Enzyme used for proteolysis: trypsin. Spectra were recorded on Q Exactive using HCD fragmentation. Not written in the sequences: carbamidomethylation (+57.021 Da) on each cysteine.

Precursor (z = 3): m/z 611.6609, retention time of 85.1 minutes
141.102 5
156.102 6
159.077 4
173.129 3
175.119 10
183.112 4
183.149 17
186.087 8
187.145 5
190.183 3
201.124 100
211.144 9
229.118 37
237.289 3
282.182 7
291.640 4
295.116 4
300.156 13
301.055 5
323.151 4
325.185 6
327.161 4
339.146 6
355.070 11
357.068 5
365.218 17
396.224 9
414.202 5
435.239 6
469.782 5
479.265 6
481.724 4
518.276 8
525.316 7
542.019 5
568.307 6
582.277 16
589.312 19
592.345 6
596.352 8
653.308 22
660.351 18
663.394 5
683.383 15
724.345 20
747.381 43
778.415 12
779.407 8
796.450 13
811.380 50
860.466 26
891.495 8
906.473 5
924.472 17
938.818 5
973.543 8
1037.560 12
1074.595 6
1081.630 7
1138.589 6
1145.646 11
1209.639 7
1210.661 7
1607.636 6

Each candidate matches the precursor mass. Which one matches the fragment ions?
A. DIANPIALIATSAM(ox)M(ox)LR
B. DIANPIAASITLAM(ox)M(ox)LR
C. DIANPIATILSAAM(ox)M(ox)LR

C; DIANPIATILSAAM(ox)M(ox)LR.

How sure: very strong
Peak annotations:
201.124: a2
811.380: y7
747.381: y7-CH4SO
229.118: b2
860.466: y8-CH4SO
653.308: y5
724.345: y6
589.312: y5-CH4SO
660.351: y6-CH4SO
924.472: y8
183.149: PI-CO internal
582.277: y4
300.156: b3
1037.560: y9
778.415: b8-H2O
175.119: y1
396.224: IANP internal
211.144: PI internal
779.407: b8-NH3
186.087: AN internal
891.495: b9-H2O
518.276: y4-CH4SO
1209.639: y11
282.182: PIA internal
1074.595: y10-CH4SO
435.239: y3
1138.589: y10
325.185: NPI internal
414.202: b4
327.161: y5++
159.077: SA internal
291.640: y4++